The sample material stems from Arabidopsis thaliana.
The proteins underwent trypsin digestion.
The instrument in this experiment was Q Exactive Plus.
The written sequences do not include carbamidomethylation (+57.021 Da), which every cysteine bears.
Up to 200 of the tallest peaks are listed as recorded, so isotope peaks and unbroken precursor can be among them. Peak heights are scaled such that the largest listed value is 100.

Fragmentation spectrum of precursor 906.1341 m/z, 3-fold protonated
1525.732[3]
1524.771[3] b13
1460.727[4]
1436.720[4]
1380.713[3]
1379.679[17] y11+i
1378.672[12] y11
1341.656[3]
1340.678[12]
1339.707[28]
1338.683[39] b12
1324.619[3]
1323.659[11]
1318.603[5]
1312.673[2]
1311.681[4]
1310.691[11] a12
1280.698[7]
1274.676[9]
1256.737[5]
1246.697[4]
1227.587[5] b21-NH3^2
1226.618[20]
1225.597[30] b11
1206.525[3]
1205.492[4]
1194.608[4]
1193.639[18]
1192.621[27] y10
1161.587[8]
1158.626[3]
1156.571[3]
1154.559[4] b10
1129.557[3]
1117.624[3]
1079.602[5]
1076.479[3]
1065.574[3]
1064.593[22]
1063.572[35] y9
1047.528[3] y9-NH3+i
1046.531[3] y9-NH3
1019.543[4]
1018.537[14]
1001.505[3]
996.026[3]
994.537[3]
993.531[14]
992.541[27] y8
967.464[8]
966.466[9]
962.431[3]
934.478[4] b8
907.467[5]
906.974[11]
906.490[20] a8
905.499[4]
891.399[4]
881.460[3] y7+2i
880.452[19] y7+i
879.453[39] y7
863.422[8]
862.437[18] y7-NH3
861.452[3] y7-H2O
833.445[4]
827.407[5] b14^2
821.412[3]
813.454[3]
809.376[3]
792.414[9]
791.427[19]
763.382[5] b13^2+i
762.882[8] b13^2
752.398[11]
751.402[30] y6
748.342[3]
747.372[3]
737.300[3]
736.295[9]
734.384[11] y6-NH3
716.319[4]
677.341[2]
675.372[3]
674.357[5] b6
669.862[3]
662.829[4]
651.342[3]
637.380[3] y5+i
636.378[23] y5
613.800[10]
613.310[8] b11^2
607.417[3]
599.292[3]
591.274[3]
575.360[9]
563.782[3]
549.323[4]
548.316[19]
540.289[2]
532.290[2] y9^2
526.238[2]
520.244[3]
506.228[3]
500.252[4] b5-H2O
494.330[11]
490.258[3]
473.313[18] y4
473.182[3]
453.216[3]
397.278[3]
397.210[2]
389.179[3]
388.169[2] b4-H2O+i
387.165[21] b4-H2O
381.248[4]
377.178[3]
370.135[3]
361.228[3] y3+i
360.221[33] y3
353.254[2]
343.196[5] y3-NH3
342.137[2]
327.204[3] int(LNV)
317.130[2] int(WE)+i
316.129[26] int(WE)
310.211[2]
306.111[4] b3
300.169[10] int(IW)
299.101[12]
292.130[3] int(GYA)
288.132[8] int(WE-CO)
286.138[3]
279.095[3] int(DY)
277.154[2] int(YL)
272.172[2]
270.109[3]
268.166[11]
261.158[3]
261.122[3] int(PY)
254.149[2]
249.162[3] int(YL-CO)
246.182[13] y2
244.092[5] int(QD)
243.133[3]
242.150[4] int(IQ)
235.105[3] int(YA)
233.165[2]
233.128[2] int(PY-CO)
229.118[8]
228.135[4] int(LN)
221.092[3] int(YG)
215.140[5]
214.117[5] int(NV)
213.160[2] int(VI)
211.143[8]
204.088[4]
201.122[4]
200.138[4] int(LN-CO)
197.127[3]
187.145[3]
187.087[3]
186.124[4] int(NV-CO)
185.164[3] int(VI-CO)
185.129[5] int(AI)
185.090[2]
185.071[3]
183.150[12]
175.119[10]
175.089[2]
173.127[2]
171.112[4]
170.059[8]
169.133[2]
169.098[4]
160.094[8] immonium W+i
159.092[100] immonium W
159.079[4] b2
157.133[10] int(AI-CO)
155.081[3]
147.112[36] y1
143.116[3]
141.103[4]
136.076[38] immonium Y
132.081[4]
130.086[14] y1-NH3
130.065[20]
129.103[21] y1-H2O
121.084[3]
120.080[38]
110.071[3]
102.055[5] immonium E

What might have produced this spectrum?
1. GTM[+15.9949]VIRPYGYAIWEAIQDYLNVK (confidence 0.99)

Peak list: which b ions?
b2, b3, b6, b8, b10, b11, b12, b13 and b14.